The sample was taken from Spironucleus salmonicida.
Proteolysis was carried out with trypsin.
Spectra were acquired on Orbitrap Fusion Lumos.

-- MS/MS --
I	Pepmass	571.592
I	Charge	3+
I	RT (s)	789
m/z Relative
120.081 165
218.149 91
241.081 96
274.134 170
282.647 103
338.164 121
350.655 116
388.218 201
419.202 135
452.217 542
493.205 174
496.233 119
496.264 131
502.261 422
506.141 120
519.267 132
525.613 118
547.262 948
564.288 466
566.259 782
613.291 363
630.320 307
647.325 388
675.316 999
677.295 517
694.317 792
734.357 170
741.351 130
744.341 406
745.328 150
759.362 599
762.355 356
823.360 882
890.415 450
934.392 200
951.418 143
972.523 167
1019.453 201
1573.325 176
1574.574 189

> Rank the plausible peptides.
FRDQQSQEQNSM[+15.9949]AK
P(correct): 0.99

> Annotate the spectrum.
y(2) at 218.149; y(4) at 452.217; y(5) at 566.259; y(6) at 694.317; y(7) at 823.360; y(8) at 951.418; b(3) at 419.202; b(4) at 547.262; b(4)²⁺ at 274.134; b(5) at 675.316; b(5)²⁺ at 338.164; b(6) at 762.355; b(7) at 890.415; b(8) at 1019.453; y(4)-CH4SO at 388.218; y(5)-CH4SO at 502.261; y(6)-CH4SO at 630.320; y(6)-NH3 at 677.295; y(7)-CH4SO at 759.362; y(8)-NH3 at 934.392; b(6)-H2O at 744.341; b(6)-NH3 at 745.328; a(4) at 519.267; a(5) at 647.325; a(6) at 734.357; F immonium at 120.081

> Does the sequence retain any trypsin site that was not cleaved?
No cut occurred after R2, so the count is 1.

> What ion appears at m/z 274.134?
The peak at m/z 274.134 is b(4)²⁺: the first 4 residues (FRDQ), charge 2+.

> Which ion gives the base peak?
You are looking at b(5) at m/z 675.316, which corresponds to the first 5 residues (FRDQQ), charge 1+.